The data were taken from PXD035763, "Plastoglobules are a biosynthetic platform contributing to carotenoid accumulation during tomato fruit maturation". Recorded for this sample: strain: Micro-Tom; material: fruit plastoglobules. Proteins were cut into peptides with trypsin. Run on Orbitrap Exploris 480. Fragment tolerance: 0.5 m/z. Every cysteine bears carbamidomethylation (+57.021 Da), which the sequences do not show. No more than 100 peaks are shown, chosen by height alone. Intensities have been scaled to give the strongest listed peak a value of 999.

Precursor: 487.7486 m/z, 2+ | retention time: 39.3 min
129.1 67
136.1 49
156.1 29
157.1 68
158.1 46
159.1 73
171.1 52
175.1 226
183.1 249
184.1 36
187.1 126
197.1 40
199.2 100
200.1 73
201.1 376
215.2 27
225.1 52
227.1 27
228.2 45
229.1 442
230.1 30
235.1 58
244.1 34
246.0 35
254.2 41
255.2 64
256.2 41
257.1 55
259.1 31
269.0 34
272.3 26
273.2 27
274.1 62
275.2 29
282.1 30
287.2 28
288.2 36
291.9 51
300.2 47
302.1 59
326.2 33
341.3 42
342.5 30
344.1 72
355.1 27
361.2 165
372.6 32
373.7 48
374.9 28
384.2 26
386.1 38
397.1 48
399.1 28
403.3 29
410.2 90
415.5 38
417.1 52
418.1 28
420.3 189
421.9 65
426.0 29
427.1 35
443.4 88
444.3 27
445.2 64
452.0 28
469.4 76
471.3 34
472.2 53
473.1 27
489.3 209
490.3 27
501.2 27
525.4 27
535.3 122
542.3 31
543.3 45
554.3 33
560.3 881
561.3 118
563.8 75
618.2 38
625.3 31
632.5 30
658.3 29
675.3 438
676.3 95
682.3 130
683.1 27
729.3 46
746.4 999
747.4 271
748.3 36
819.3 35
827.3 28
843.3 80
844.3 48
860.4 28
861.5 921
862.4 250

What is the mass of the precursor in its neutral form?
By the relation M = (m/z − 1.00728) × 2, M is 973.483 Da.

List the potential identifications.
LDADAQSVR
Conf.: high, 99%

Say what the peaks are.
175.1 (y1), 274.1 (y2), 361.2 (y3), 560.3 (y5), 675.3 (y6), 746.4 (y7), 861.5 (y8), 229.1 (b2), 300.2 (b3), 157.1 (y1-H2O), 472.2 (y4-NH3), 542.3 (y5-H2O), 543.3 (y5-NH3), 658.3 (y6-NH3), 729.3 (y7-NH3), 843.3 (y8-H2O), 397.1 (b4-H2O), 201.1 (a2), 561.3 (y5 M+1), 676.3 (y6 M+1), 747.4 (y7 M+1), 862.4 (y8 M+1)

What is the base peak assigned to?
m/z 746.4, ion y7, the last 7 residues (ADAQSVR), charge 1+.

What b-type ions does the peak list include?
b2 and b3.

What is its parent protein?
Aspartate aminotransferase (LOC101244012, A0A3Q7I4P2), residues 227 to 235.

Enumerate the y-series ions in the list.
y1, y2, y3, y5, y6, y7 and y8.